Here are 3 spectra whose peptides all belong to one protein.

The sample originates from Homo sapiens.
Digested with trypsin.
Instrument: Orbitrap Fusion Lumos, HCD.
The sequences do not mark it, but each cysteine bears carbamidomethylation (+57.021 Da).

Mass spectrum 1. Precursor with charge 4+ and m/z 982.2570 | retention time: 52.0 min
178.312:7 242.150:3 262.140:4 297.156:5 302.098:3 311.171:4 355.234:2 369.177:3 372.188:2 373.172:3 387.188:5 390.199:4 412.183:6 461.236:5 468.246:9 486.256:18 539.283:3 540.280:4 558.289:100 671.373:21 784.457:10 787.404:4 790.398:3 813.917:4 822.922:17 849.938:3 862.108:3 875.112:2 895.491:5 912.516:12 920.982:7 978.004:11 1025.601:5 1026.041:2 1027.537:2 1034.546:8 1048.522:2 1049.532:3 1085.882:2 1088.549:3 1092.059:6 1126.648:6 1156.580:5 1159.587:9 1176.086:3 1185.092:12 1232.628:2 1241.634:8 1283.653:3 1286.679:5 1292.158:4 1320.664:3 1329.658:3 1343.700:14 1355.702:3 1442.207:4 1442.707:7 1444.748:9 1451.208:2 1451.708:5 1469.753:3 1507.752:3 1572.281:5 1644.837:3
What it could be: {"EEKVPPPRSPQAQEAPVNIDEGLTGCTIQLLPAQDK": "99%"}
Peak assignments:
178.312 7 ?
242.150 3 internal IQ
262.140 4 y2+
297.156 5 internal PQA
302.098 3 internal DEG
311.171 4 internal PVN
355.234 2 internal IQL
369.177 3 b3-H2O+
372.188 2 y3-H2O+
373.172 3 y3-NH3+
387.188 5 b3+
390.199 4 y3+
412.183 6 internal PAQD
461.236 5 y4+
468.246 9 b4-H2O+
486.256 18 b4+
539.283 3 internal PVNID
540.280 4 y5-H2O+
558.289 100 y5+
671.373 21 y6+
784.457 10 y7+
787.404 4 b14++
790.398 3 b22+++
813.917 4 b15-H2O++
822.922 17 b15++
849.938 3 ?
862.108 3 ?
875.112 2 ?
895.491 5 y8-NH3+
912.516 12 y8+
920.982 7 b17++
978.004 11 b18++
1025.601 5 y9+
1026.041 2 b19-NH3++
1027.537 2 ?
1034.546 8 b19++
1048.522 2 ?
1049.532 3 ?
1085.882 2 b30+++
1088.549 3 ?
1092.059 6 b20++
1126.648 6 y10+
1156.580 5 b21++
1159.587 9 ?
1176.086 3 b22-H2O++
1185.092 12 b22++
1232.628 2 b23-H2O++
1241.634 8 b23++
1283.653 3 b24-NH3++
1286.679 5 y11+
1292.158 4 b24++
1320.664 3 b25++
1329.658 3 ?
1343.700 14 y12+
1355.702 3 ?
1442.207 4 b27-H2O++
1442.707 7 b27-H2O++ 13C
1444.748 9 b13+
1451.208 2 b27++
1451.708 5 b27++ 13C
1469.753 3 ?
1507.752 3 b28++
1572.281 5 ?
1644.837 3 b15+

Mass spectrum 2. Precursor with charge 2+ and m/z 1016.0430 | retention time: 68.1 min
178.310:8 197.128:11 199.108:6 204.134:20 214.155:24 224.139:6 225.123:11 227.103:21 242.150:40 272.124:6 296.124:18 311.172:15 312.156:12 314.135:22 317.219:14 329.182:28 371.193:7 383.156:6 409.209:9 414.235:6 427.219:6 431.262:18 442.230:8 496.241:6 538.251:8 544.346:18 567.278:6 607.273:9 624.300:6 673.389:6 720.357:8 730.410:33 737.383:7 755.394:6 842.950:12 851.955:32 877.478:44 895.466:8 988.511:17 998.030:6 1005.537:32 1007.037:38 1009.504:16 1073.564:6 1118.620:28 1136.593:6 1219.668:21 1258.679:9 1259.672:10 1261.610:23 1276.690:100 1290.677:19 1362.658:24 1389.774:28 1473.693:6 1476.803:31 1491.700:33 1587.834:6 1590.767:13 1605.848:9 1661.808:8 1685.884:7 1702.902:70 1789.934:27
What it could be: {"QLSPESLGTLQFGELNLGK": "99%"}
Peak assignments:
178.310 8 ?
197.128 11 ?
199.108 6 internal PE-CO
204.134 20 y2+
214.155 24 a2+
224.139 6 b2-H2O+
225.123 11 b2-NH3+
227.103 21 internal PE
242.150 40 b2+
272.124 6 ?
296.124 18 internal SPE-H2O
311.172 15 b3-H2O+
312.156 12 b3-NH3+
314.135 22 internal SPE
317.219 14 y3+
329.182 28 b3+
371.193 7 ?
383.156 6 ?
409.209 9 b4-NH3+
414.235 6 y4-NH3+
427.219 6 internal LSPE
431.262 18 y4+
442.230 8 ?
496.241 6 ?
538.251 8 b5-NH3+
544.346 18 y5+
567.278 6 ?
607.273 9 ?
624.300 6 b6-H2O+
673.389 6 y6+
720.357 8 ?
730.410 33 y7+
737.383 7 b7-H2O+
755.394 6 b7+
842.950 12 y16-H2O++
851.955 32 y16++
877.478 44 y8+
895.466 8 y17++
988.511 17 y9-NH3+
998.030 6 ?
1005.537 32 y9+
1007.037 38 precursor-H2O++
1009.504 16 ?
1073.564 6 ?
1118.620 28 y10+
1136.593 6 b11-H2O+
1219.668 21 y11+
1258.679 9 y12-H2O+
1259.672 10 y12-NH3+
1261.610 23 ?
1276.690 100 y12+
1290.677 19 ?
1362.658 24 ?
1389.774 28 y13+
1473.693 6 ?
1476.803 31 y14+
1491.700 33 ?
1587.834 6 y15-H2O+
1590.767 13 ?
1605.848 9 y15+
1661.808 8 ?
1685.884 7 y16-NH3+
1702.902 70 y16+
1789.934 27 y17+

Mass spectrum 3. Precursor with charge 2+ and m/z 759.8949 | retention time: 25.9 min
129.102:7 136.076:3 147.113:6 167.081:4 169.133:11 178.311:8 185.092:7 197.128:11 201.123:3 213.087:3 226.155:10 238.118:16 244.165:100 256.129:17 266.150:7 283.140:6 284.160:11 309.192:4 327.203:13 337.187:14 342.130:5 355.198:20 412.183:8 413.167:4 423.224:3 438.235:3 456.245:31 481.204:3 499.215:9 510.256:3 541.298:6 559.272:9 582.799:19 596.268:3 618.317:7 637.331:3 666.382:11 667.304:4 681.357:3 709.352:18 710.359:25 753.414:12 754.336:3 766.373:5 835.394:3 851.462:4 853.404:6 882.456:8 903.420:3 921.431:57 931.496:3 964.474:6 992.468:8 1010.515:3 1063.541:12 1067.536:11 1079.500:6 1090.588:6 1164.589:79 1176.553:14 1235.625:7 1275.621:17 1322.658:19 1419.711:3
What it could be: {"VPSAPGQESPIPDPK": "99%"}
Peak assignments:
129.102 7 y1-H2O+
136.076 3 ?
147.113 6 y1+
167.081 4 internal PS-H2O
169.133 11 a2+
178.311 8 ?
185.092 7 internal PS
197.128 11 b2+
201.123 3 ?
213.087 3 internal PD
226.155 10 y2-H2O+
238.118 16 internal PSA-H2O
244.165 100 y2+
256.129 17 internal PSA
266.150 7 b3-H2O+
283.140 6 internal PGQ
284.160 11 b3+
309.192 4 ?
327.203 13 a4+
337.187 14 b4-H2O+
342.130 5 ?
355.198 20 b4+
412.183 8 internal PGQE
413.167 4 ?
423.224 3 internal PIPD
438.235 3 y4-H2O+
456.245 31 y4+
481.204 3 ?
499.215 9 internal PGQES
510.256 3 ?
541.298 6 ?
559.272 9 ?
582.799 19 y11++
596.268 3 internal PGQESP
618.317 7 y12++
637.331 3 b7+
666.382 11 y6+
667.304 4 ?
681.357 3 ?
709.352 18 ?
710.359 25 y14++
753.414 12 y7+
754.336 3 ?
766.373 5 b8+
835.394 3 b9-H2O+
851.462 4 ?
853.404 6 b9+
882.456 8 y8+
903.420 3 ?
921.431 57 ?
931.496 3 ?
964.474 6 ?
992.468 8 ?
1010.515 3 y9+
1063.541 12 b11+
1067.536 11 y10+
1079.500 6 ?
1090.588 6 ?
1164.589 79 y11+
1176.553 14 ?
1235.625 7 y12+
1275.621 17 b13+
1322.658 19 y13+
1419.711 3 y14+

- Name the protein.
  Microtubule-associated protein 1A (MAP1A, P78559).